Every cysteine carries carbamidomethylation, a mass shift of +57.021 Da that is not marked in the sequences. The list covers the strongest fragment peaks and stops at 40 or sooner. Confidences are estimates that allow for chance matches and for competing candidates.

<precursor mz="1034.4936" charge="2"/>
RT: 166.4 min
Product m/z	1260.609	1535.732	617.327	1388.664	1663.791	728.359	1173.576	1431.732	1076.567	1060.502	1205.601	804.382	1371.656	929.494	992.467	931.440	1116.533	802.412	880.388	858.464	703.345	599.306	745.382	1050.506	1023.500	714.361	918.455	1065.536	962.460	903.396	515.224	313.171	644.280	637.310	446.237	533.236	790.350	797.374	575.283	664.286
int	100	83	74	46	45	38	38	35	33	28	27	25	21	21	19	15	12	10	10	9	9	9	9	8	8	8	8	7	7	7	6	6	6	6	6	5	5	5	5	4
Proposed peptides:
* TGVM(ox)GAFQSLEEVQEVGDR (very strong)
Elemental formula: C86H138N24O33S
Calculated monoisotopic mass: 2066.9579 Da
Backbone bonds with an ion: 11 of 18
Order taken from the database: T1-M4, G5-A6, V16-R19
Fragment matches: 446.237 y4, 515.224 b6-H2O, 533.236 b6, 575.283 y5, 703.345 y6, 790.350 b8-H2O, 802.412 y7, 931.440 y8, 1060.502 y9, 1173.576 y10, 1260.609 y11, 1371.656 y12-NH3, 1388.664 y12, 1535.732 y13, 1663.791 y15

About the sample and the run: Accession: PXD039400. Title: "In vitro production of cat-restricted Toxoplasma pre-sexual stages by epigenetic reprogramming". Species listed for the study: Homo sapiens and Toxoplasma gondii RH. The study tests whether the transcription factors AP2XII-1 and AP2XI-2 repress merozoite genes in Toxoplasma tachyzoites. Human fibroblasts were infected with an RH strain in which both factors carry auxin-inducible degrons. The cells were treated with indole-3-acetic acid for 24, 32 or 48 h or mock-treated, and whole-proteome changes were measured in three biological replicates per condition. Infected human fibroblasts were lysed in cell lysis buffer. Proteins were stacked on a NuPAGE gel and digested in-gel with trypsin. NanoLC-MS/MS used a 200 cm µPAC column, a 360-min gradient and a Q Exactive HF. The sample: strain: RH AP2XII-1 mAID / AP2XI-2 mAID; material: infected human foreskin fibroblast cells; genotype: AP2XII-1 and AP2XI-2 conditional double knockdown (auxin-inducible degron); treatment: indole-3-acetic acid (AP2 depletion); time: 48 h; medium: DMEM with 10% fetal bovine serum. The protease here was trypsin. Measurements were performed with Q Exactive HF as the instrument.